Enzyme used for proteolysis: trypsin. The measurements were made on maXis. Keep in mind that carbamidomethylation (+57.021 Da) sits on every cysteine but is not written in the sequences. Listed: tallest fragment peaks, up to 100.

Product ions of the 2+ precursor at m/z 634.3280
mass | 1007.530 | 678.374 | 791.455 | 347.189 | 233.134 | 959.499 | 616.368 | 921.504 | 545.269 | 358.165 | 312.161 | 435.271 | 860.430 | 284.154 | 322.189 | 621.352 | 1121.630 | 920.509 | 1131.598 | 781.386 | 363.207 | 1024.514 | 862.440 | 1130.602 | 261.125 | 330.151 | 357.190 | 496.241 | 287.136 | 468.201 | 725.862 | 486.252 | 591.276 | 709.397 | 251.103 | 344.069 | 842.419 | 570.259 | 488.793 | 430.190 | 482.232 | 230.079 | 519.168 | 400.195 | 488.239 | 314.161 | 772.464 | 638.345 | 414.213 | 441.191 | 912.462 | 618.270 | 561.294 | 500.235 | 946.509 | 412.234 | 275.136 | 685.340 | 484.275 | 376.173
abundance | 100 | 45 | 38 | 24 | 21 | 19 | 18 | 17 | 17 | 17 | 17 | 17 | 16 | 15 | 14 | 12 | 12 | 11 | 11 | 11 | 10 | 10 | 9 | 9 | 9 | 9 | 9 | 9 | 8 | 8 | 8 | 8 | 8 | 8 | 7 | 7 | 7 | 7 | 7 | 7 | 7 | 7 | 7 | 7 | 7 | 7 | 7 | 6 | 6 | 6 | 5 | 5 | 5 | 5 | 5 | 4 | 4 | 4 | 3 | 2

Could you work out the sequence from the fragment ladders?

Precursor record: m/z 634.3280 | charge 2+ | neutral mass 1266.641 Da.

In the y series, reading runs from the C-terminus and begins at water plus a proton (19.018):
y2 322.189: +303.171 = tentatively F + R, order unknown
y3 435.271: +113.082 = L/I
y4 621.352: +186.081 = W
y5 678.374: +57.022 = G
y6 791.455: +113.081 = L/I
y7 920.509: +129.054 = E
y8 1007.530: +87.021 = S
Delta mass, final y ion to intact peptide (MH+): 260.12 = tentatively L/I + M(+15.99), or P + Y, order unknown

These steps get as far as [260.12]SELGWL[303.171], leaving the gaps open. I and L are not distinguished.

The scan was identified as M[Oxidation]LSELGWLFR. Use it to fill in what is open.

M[Oxidation]L weighs 260.119, for the gap of 260.12.
FR weighs 303.170, for the gap of 303.171.
Whole peptide: calculated 1266.643 Da, measured 1266.641.

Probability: 99%
Ions assigned: 233.134 (a2), 261.125 (b2), 322.189 (y2), 330.151 (b3-H2O), 357.190 (internal LGW), 435.271 (y3), 621.352 (y4), 678.374 (y5), 791.455 (y6), 920.509 (y7), 1007.530 (y8)